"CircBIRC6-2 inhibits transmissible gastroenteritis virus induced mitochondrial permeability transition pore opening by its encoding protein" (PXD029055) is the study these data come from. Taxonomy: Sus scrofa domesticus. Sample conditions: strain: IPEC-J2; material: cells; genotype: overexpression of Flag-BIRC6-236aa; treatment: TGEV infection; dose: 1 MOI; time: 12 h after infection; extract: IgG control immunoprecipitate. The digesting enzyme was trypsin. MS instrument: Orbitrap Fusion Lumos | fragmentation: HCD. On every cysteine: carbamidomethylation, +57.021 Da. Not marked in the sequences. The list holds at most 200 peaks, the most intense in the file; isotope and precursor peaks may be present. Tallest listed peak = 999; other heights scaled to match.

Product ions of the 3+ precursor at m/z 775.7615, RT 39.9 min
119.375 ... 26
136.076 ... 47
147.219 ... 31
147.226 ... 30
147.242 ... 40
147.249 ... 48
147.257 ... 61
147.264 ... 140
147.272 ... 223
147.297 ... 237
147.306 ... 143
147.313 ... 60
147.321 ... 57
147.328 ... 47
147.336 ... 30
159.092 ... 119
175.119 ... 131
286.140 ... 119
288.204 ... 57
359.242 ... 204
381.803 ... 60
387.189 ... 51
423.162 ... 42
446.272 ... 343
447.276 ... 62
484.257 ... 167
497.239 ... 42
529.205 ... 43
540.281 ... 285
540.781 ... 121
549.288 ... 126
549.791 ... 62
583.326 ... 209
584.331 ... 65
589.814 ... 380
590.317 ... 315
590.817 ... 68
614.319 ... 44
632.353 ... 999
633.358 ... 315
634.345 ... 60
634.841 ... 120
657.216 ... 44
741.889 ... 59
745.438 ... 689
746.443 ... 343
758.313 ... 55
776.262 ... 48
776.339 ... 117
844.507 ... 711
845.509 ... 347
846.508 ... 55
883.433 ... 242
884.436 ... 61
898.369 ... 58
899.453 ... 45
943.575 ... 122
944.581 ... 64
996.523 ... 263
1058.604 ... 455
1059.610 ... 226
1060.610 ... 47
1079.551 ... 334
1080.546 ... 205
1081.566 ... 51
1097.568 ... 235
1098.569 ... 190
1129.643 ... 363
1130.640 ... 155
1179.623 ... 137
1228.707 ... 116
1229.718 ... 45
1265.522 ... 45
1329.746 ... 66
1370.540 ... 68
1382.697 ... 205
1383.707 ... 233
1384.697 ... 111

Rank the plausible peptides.
SPWLVGNELTVADVVLWSALR
Assignment confidence: very high
Runners-up: none

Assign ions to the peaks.
159.092 Imm-W
175.119 y(1)+
286.140 int(VAD)
288.204 y(2)+
359.242 y(3)+
387.189 int(TVAD)
446.272 y(4)+
447.276 y(4)+ isotope
484.257 b(4)+
583.326 b(5)+
584.331 b(5)+ isotope
632.353 y(5)+
633.358 y(5)+ isotope
745.438 y(6)+
746.443 y(6)+ isotope
844.507 y(7)+
845.509 y(7)+ isotope
846.508 y(7)+ 2nd isotope
883.433 b(8)+
884.436 b(8)+ isotope
943.575 y(8)+
944.581 y(8)+ isotope
996.523 b(9)+
1058.604 y(9)+
1059.610 y(9)+ isotope
1060.610 y(9)+ 2nd isotope
1079.551 b(10)-H2O+
1080.546 b(10)-H2O+ isotope
1097.568 b(10)+
1098.569 b(10)+ isotope
1129.643 y(10)+
1130.640 y(10)+ isotope
1228.707 y(11)+
1229.718 y(11)+ isotope
1329.746 y(12)+
1382.697 b(13)+
1383.707 b(13)+ isotope

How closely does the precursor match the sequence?
Calculation gives m/z 775.7582, hence an error of +4.2 ppm.